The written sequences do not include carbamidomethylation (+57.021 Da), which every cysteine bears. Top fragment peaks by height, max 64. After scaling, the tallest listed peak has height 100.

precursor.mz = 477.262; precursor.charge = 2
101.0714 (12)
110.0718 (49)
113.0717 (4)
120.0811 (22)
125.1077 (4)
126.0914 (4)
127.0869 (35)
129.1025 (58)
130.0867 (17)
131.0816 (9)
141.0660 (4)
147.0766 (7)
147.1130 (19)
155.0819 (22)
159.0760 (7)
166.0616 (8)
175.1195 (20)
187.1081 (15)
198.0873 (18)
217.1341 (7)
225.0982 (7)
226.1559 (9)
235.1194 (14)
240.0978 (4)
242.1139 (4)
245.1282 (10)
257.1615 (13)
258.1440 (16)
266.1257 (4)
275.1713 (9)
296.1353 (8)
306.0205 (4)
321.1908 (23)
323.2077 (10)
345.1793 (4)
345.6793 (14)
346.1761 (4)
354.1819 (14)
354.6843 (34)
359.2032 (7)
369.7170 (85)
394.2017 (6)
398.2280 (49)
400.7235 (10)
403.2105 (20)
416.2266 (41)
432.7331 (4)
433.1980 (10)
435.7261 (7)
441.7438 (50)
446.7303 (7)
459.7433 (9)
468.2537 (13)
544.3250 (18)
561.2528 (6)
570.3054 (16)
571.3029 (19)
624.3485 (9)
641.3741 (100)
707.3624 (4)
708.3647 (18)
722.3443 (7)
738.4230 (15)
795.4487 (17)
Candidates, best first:
1) ASGPPKGPSR	firm
Mods: none
Intensity explained: 53%
Cleavages seen: 8 of 9
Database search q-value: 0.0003
Precursor neutral mass: 952.509 Da
Annotated peaks:
  127.0869 int(GP-CO)
  131.0816 a2
  141.0660 b2-H2O
  155.0819 int(GP)
  159.0760 b2
  175.1195 y1
  198.0873 b3-H2O
  226.1559 int(PK)
  242.1139 int(SGP)
  245.1282 y2-NH3
  321.1908 y6(2+)
  323.2077 int(PPK)
  359.2032 y3
  369.7170 y7(2+)
  398.2280 y8(2+)
  416.2266 y4
  441.7438 y9(2+)
  468.2537 precursor-H2O(2+)
  544.3250 y5
  624.3485 y6-NH3
  641.3741 y6
  738.4230 y7
  795.4487 y8

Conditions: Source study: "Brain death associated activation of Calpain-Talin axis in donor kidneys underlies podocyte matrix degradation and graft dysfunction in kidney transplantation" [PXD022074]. Taxon: Homo sapiens. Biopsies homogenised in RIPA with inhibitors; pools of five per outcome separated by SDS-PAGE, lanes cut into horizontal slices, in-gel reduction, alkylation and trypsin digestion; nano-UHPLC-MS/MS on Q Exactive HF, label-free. Sample details: run type: fraction series; material: kidney cortex biopsy, pooled; fraction: gel slice 19. The enzyme used for digestion was trypsin. Spectrometer: Q Exactive HF.